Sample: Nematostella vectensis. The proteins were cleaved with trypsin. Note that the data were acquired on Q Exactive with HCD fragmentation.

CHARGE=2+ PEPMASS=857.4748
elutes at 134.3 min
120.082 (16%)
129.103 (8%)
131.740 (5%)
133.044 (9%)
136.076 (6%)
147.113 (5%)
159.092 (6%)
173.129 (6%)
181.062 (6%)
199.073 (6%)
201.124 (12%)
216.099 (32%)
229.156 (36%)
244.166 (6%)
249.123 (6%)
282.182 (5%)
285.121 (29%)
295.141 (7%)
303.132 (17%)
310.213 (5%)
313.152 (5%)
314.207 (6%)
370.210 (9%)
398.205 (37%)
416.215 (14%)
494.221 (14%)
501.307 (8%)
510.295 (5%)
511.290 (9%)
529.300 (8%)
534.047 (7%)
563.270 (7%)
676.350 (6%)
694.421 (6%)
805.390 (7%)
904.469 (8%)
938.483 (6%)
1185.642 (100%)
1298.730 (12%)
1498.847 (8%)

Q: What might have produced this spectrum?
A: SQSLLPAIVELAEDTK, probability 99%

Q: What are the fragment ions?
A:
129.10	y1-H2O
147.11	y1
173.13	internal SL-CO
199.07	b2-NH3
201.12	internal SL
216.10	b2
282.18	internal LPA
285.12	b3-H2O
303.13	b3
314.21	internal SLL
398.21	b4-H2O
416.22	b4
501.31	a5
510.30	internal PAIVE
511.29	b5-H2O
529.30	b5
563.27	y5
676.35	y6
805.39	y7
904.47	y8
1185.64	y11
1298.73	y12
1498.85	y14